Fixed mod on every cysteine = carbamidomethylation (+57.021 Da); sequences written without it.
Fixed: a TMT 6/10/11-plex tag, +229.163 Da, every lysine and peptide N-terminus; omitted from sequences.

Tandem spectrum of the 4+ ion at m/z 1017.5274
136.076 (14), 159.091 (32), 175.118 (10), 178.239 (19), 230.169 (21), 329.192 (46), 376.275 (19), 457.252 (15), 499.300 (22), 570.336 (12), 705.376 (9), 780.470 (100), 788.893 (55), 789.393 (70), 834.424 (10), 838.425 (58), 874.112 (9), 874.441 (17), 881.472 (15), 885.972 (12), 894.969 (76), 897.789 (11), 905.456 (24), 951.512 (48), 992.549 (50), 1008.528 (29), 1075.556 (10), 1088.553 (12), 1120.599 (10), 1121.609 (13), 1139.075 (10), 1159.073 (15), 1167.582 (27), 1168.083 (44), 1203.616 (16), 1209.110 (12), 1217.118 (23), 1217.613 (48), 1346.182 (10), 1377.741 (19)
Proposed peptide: VESFEEVARGGADVIINCTGVWAGSLQPDPLLQPGR (0.90)
Modifications: only the fixed ones; Calculated monoisotopic mass: 4066.0785 Da; Bonds covered: 17 of 35; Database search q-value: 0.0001; Protein match: D-amino-acid oxidase (DAO, A0ABI8ACL7); Residues: 164-199; Measured neutral mass: 4066.080 Da
Fragment matches: 159.091: immonium W | 175.118: y1 | 230.169: cleaved tag | 329.192: y3 | 457.252: y4 | 570.336: y5 | 780.470: y7 | 788.893: b13++ | 789.393: b13++ M+1 | 838.425: b14++ | 885.972: b15-H2O++ | 894.969: b15++ | 951.512: b16++ | 992.549: y9 | 1008.528: b17++ | 1088.553: b18++ | 1120.599: y10 | 1121.609: y10 M+1 | 1139.075: b19++ | 1159.073: b20-NH3++ | 1167.582: b20++ | 1168.083: b20++ M+1 | 1217.118: b21++ | 1217.613: b21++ M+1 | 1377.741: y13

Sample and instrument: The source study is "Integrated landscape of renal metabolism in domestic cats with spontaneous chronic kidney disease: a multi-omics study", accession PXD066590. The sample derives from Felis catus. Sample details: material: kidney cortex. Digested with trypsin. Spectrometer: Orbitrap Fusion Lumos.